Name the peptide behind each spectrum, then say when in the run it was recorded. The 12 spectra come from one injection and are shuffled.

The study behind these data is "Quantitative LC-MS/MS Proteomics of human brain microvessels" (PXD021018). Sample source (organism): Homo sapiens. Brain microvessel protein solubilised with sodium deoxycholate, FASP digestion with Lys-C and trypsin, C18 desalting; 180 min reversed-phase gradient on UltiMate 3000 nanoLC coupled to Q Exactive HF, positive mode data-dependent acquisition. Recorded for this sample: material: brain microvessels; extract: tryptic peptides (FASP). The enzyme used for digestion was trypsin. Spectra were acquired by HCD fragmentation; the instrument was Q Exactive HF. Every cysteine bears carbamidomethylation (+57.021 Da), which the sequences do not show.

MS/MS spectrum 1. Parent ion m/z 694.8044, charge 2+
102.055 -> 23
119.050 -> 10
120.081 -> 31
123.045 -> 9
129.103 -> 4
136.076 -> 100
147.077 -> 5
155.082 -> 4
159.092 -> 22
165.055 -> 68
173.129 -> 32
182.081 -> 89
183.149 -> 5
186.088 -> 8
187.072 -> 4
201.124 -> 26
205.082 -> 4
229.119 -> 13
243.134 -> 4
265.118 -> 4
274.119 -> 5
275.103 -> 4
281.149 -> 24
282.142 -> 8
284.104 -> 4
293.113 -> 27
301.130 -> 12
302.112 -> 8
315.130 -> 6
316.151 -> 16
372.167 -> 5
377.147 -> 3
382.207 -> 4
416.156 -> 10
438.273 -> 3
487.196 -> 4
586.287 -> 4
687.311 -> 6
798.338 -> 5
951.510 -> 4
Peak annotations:
imm. E	102.055
imm. Y	136.076
imm. W	159.092
a2	173.129
y1	182.081
NA internal	186.088
b2	201.124
LD internal	229.119
EY-CO internal	265.118
DW-CO internal	274.119
EY-H2O internal	275.103
y2	281.149
EY internal	293.113
WN internal	301.130
DW internal	302.112
NAE internal	315.130
b3	316.151
WNA internal	372.167
DWN internal	416.156
DWNA internal	487.196
b6	687.311
b7-H2O	798.338
Proposed sequence: SLDWNAEYEVY
Assignment confidence: 99%
Other contenders: -
Eluted at 149.9 min

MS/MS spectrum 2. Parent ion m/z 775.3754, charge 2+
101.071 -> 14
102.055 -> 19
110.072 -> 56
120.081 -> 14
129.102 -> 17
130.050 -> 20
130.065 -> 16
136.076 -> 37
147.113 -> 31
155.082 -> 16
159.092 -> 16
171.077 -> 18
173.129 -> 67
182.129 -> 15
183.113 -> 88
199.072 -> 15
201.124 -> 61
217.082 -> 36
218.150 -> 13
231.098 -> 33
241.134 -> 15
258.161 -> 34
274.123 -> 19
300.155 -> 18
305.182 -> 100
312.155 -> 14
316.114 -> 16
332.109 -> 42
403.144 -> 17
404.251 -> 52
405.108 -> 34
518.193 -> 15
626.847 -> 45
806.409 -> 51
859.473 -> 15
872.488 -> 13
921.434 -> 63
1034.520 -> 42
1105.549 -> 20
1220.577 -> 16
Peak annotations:
imm. E	102.055
y1-H2O	129.102
y1	147.113
a2	173.129
b2-H2O	183.113
SE-H2O internal	199.072
b2	201.124
SE internal	217.082
y2	218.150
DAL internal	300.155
y3	305.182
b3-H2O	312.155
EDA internal	316.114
SED internal	332.109
SEDA internal	403.144
y4	404.251
DCE internal	405.108
LDCE internal	518.193
y7	806.409
y8	921.434
y9	1034.520
y10	1105.549
y11	1220.577
Proposed sequence: LSEDALDCEIVSAK
Assignment confidence: 99%
Other contenders: -
Eluted at 87.7 min

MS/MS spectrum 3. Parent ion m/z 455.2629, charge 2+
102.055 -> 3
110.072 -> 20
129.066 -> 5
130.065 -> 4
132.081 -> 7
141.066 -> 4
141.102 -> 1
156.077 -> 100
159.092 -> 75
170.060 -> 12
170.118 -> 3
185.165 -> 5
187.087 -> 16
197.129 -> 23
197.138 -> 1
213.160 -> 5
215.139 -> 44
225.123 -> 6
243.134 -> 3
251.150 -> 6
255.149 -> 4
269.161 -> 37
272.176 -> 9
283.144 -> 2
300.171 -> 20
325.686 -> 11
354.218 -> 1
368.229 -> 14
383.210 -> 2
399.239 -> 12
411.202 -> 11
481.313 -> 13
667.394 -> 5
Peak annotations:
a1	102.055
imm. H	110.072
y1	156.077
imm. W	159.092
LV-CO internal	185.165
LV internal	213.160
a2	215.139
b2-H2O	225.123
b2	243.134
y2-H2O	251.150
y2	269.161
LW-CO internal	272.176
LW internal	300.171
y3	368.229
WLV internal	399.239
b3-H2O	411.202
y4	481.313
y5	667.394
Proposed sequence: ELWLVIH
Assignment confidence: 99%
Other contenders: -
Eluted at 125.8 min

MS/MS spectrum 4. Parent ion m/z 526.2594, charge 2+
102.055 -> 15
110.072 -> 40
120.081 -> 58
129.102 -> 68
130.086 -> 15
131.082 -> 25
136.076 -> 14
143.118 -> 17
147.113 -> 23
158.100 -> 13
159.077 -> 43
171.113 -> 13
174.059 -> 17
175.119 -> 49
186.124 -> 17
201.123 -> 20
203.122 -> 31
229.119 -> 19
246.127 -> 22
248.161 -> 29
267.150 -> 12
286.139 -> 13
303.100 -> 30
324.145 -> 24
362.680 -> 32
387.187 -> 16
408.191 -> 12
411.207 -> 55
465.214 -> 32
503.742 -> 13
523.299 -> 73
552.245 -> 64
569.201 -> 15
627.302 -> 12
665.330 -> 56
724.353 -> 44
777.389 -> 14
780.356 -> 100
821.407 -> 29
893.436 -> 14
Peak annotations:
y1-H2O	129.102
y1-NH3	130.086
a2	131.082
y1	147.113
b2	159.077
y2	248.161
GID internal	286.139
b4	387.187
y3	408.191
y4	465.214
y5	552.245
y6	665.330
y7	780.356
y8	893.436
Proposed sequence: TGIDLSGCTK
Assignment confidence: 99%
Other contenders: -
Eluted at 26.1 min

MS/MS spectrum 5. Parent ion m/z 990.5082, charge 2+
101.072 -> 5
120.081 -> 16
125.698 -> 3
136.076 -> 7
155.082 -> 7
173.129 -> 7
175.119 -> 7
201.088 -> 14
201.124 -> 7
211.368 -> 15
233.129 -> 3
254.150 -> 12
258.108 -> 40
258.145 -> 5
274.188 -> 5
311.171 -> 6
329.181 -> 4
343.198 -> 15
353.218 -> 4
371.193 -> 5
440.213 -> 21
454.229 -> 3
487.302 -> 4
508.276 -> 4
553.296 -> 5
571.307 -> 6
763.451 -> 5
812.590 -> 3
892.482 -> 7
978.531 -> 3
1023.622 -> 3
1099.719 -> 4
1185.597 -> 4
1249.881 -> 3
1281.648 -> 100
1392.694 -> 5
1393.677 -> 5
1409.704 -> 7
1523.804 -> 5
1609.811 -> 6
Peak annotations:
imm. Q	101.072
imm. Y	136.076
LS-CO internal	173.129
y1	175.119
b2	201.088
LS internal	201.124
b3	258.108
GLS internal	258.145
y2	274.188
SLQ-H2O internal	311.171
SLQ internal	329.181
a4	343.198
b4	371.193
b5-H2O	440.213
y4	487.302
b6-H2O	553.296
b6	571.307
y6	763.451
y7	892.482
y10	1281.648
y11-NH3	1392.694
y11	1409.704
y13	1609.811
Proposed sequence: AEGLSLQPYEEYLNVVR
Assignment confidence: 99%
Other contenders: -
Eluted at 158.2 min

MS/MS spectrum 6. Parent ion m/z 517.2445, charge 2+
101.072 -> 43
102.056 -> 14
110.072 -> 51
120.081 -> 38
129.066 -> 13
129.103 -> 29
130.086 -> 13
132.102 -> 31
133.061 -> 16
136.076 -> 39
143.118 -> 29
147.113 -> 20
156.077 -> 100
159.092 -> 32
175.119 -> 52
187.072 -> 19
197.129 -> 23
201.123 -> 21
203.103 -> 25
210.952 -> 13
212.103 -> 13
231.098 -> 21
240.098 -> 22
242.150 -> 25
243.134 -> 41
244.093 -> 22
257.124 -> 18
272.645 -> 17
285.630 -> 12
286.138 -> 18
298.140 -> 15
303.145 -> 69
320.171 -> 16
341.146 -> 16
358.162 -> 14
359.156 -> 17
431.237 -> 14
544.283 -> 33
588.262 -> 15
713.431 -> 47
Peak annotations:
imm. Q	101.072
imm. E	102.056
y1	132.102
a2	203.103
b2	231.098
y2-H2O	242.150
y2-NH3	243.134
b3-H2O	341.146
y3-NH3	358.162
b3	359.156
b5	588.262
Proposed sequence: TEQQTADQL
Assignment confidence: 99%
Other contenders: -
Eluted at 21.0 min

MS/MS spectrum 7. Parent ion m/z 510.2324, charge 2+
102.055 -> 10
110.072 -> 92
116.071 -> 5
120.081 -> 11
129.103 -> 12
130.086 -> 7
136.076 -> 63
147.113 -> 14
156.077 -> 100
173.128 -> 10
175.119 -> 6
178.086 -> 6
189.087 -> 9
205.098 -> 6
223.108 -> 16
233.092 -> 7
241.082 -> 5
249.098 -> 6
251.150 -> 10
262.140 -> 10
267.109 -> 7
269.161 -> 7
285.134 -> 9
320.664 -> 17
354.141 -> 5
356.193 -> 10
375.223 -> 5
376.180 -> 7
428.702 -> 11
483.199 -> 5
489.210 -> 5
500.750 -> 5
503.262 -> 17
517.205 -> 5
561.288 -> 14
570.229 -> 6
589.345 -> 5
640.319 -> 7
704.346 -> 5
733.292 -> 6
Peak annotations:
imm. E	102.055
imm. H	110.072
imm. F	120.081
imm. Y	136.076
y1	156.077
a2	223.108
b2-H2O	233.092
EH-H2O internal	249.098
y2-H2O	251.150
EH internal	267.109
y2	269.161
HF internal	285.134
y5++	320.664
SEH internal	354.141
y3	356.193
y6-H2O++	376.180
y7++	428.702
a4	489.210
y4	503.262
b4	517.205
y5	640.319
b6-H2O	733.292
Proposed sequence: YSEHFSIH
Assignment confidence: 99%
Other contenders: -
Eluted at 24.6 min

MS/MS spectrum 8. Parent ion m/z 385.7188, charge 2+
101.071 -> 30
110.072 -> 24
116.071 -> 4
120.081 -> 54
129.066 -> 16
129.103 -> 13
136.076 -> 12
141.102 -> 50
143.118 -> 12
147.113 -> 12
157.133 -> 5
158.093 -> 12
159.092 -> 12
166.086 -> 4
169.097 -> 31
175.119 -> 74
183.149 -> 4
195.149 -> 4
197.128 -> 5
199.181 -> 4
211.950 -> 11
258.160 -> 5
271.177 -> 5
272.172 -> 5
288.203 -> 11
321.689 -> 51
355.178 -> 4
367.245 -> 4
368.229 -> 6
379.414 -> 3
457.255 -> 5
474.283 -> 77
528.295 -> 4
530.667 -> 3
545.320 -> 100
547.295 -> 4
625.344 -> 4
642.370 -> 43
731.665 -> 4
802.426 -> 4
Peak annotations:
a2	101.071
b2	129.066
AP-CO internal	141.102
y1-NH3	158.093
imm. W	159.092
AP internal	169.097
y1	175.119
y2-NH3	271.177
y2	288.203
y5++	321.689
PAW internal	355.178
y3-NH3	457.255
y3	474.283
y4-NH3	528.295
y4	545.320
y5-NH3	625.344
y5	642.370
Proposed sequence: GAPAWLR
Assignment confidence: 99%
Other contenders: -
Eluted at 38.4 min

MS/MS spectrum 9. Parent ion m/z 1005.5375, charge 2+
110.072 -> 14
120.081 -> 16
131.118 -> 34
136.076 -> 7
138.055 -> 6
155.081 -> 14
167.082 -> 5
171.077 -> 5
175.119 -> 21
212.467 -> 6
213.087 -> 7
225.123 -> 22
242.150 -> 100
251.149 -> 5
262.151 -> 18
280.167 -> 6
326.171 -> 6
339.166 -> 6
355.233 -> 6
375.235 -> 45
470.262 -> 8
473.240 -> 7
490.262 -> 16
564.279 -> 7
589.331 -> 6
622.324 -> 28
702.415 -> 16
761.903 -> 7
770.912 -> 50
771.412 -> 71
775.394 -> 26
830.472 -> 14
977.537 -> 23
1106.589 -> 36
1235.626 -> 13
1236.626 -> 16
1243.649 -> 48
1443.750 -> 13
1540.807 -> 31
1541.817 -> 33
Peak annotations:
imm. H	110.072
imm. F	120.081
y1	175.119
DP internal	213.087
b2-NH3	225.123
b2	242.150
LH internal	251.149
y2	262.151
IDP internal	326.171
b3	355.233
y3	375.235
b4	470.262
y4-NH3	473.240
y4	490.262
PSLHE internal	564.279
y5	589.331
y10++	622.324
y6	702.415
y13-H2O++	761.903
y13++	770.912
y13++ M+1	771.412
y7	830.472
y8	977.537
y9	1106.589
y10	1243.649
y12	1443.750
y13	1540.807
y13 M+1	1541.817
Proposed sequence: LQIDPSLHEFQLVDLSR
Assignment confidence: 99%
Other contenders: -
Eluted at 151.5 min

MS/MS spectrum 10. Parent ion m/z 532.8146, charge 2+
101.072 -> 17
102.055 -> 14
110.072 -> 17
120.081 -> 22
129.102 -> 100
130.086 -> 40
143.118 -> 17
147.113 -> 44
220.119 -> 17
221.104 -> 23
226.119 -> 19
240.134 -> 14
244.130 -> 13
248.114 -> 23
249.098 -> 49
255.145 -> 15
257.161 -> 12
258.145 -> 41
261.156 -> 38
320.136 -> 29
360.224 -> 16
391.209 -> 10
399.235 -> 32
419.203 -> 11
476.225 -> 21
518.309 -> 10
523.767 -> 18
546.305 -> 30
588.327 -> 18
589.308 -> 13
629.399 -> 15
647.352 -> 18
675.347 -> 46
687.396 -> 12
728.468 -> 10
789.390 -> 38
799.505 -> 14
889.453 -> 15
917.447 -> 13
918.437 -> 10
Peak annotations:
a1	101.072
imm. H	110.072
y1-H2O	129.102
y1-NH3	130.086
y1	147.113
y2-NH3	244.130
b2-H2O	248.114
b2-NH3	249.098
y2	261.156
b3-NH3	320.136
y3	360.224
b4-NH3	419.203
b5-NH3	476.225
b6-H2O	588.327
b6-NH3	589.308
y6	629.399
b7-H2O	687.396
y7	728.468
y8	799.505
Proposed sequence: QHAVGIVVNK
Assignment confidence: 99%
Other contenders: -
Eluted at 16.6 min

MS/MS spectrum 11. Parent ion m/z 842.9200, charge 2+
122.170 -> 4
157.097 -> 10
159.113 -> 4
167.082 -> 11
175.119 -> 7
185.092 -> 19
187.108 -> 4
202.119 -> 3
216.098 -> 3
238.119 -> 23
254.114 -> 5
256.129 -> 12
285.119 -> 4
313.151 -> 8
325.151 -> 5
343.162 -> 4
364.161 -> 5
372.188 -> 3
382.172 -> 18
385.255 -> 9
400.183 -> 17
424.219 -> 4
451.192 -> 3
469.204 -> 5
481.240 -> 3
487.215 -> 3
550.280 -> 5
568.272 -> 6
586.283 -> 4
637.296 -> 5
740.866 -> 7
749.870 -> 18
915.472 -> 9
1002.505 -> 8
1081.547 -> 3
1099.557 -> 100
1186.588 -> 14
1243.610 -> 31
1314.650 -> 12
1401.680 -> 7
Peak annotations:
SP-CO internal	157.097
a2	159.113
SP-H2O internal	167.082
y1	175.119
SP internal	185.092
b2	187.108
SAG internal	216.098
PSA-H2O internal	238.119
PSA internal	256.129
PSAG internal	313.151
SPSA internal	343.162
y3	385.255
PSAGS internal	400.183
b5-H2O	424.219
b6-H2O	481.240
y11++	550.280
b7-H2O	568.272
b7	586.283
y16-H2O++	740.866
y16++	749.870
y9	915.472
y10	1002.505
y11-H2O	1081.547
y11	1099.557
y12	1186.588
y13	1243.610
y14	1314.650
y15	1401.680
Proposed sequence: VSPSAGSPSAPGSSMPIR
Assignment confidence: 99%
Other contenders: -
Eluted at 38.9 min

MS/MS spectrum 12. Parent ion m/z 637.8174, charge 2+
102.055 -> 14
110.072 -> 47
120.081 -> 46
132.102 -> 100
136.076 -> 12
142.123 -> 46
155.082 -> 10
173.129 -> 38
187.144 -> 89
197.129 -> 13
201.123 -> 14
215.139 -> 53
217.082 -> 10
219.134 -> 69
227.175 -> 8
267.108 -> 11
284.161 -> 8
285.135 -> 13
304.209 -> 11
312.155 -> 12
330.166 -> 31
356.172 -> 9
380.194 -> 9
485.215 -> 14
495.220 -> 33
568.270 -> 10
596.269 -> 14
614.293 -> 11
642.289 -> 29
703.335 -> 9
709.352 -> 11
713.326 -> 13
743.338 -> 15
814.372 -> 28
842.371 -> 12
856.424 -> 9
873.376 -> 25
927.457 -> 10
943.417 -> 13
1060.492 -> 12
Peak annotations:
imm. E	102.055
imm. H	110.072
imm. F	120.081
y1	132.102
a2	187.144
b2-H2O	197.129
y2-H2O	201.123
b2	215.139
TD internal	217.082
y2	219.134
EH internal	267.108
HF internal	285.135
b3-H2O	312.155
b3	330.166
HFA internal	356.172
LEH internal	380.194
EHFA internal	485.215
DLEH internal	495.220
y6	703.335
b6	709.352
y7-H2O	814.372
b7	856.424
b8	927.457
y9	1060.492
Proposed sequence: ITDLEHFAESL
Assignment confidence: 99%
Other contenders: -
Eluted at 151.6 min